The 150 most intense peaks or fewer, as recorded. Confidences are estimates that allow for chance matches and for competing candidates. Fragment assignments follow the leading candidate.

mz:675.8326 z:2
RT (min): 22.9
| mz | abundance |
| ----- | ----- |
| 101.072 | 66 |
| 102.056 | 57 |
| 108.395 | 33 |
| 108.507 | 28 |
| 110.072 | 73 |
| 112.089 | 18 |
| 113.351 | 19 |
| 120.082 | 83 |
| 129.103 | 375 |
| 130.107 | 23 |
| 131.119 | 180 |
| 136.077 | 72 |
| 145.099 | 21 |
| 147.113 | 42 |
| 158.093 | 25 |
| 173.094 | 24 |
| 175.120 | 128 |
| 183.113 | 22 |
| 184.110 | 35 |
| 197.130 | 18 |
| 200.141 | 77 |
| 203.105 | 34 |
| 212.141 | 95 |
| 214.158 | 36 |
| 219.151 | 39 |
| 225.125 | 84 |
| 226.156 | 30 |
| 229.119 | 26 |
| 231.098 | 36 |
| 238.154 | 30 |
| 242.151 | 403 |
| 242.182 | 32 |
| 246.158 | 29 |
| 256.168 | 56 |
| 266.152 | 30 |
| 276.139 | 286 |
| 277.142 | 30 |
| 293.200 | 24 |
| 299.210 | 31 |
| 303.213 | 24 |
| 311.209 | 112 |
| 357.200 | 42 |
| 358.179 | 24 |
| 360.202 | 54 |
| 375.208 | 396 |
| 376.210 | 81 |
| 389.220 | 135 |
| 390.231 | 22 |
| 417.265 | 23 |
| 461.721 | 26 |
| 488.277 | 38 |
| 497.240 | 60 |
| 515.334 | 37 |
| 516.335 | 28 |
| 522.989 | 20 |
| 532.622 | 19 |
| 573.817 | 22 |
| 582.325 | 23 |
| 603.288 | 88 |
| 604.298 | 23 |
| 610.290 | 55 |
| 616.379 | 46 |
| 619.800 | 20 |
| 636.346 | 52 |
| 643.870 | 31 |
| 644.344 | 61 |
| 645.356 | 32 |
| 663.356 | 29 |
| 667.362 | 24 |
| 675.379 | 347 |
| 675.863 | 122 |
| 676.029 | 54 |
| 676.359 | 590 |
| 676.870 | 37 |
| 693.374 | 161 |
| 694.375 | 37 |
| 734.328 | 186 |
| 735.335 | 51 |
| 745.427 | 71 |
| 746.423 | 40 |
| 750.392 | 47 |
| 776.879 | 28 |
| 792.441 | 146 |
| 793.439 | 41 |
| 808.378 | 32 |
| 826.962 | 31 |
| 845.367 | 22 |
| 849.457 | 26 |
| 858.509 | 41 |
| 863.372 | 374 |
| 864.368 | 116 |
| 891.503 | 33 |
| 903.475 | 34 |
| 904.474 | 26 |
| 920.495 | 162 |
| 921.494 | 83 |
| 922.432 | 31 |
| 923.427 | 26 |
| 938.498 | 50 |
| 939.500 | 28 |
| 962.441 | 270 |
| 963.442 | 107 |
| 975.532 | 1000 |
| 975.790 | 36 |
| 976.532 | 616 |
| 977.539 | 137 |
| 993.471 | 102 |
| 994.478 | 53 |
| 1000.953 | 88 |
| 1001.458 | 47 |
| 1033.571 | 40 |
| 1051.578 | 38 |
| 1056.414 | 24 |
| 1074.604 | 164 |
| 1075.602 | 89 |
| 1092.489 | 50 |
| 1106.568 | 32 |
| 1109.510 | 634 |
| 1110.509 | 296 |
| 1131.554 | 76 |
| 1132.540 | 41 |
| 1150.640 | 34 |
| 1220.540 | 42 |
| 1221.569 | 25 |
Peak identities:
175.120  y1 +R
360.202  y3 +AN
603.288  y5 +NE
734.328  y6 +M
863.372  y7 +E
962.441  y8 +V
1109.510  y9 +F
242.151  b2 +LQ
389.220  b3 +F
158.093  y1-NH3
845.367  y7-H2O
1092.489  y9-NH3
1220.540  y10-NH3
225.125  b2-NH3
214.158  a2
101.072  immonium Q
102.056  immonium E
112.089  immonium R-NH3
120.082  immonium F
735.335  y6 isotope
864.368  y7 isotope
963.442  y8 isotope
1110.509  y9 isotope
Candidates:
1. LQFVEMNEANR (firm)
Theoretical neutral mass: 1349.6398 Da; Backbone bonds with an ion: 7 of 10; Protein: Glycolate oxidase iron-sulfur subunit (DEACI_0107, A0A8S0WKM8); Location: 333-343; Protein's organism: Acididesulfobacillus acetoxydans; Observed mass: 1349.651 Da; Order not fixed by the main ion series: L1-Q2, N7-E8, A9-N10
Likely co-fragmented peptide: KTAATDGYNAIQVGFGEKR/3 at m/z 676.02, with y2 303.213, y5 636.346, y6 693.374, y7 792.441, y8 920.495, b9 922.432, b10 993.471

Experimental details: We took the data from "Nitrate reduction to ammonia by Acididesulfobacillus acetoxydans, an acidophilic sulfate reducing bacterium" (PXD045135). The specimen is from Acididesulfobacillus acetoxydans. The protein sample was treated with trypsin for digestion. Fragmentation: HCD; instrument: Orbitrap Exploris 480.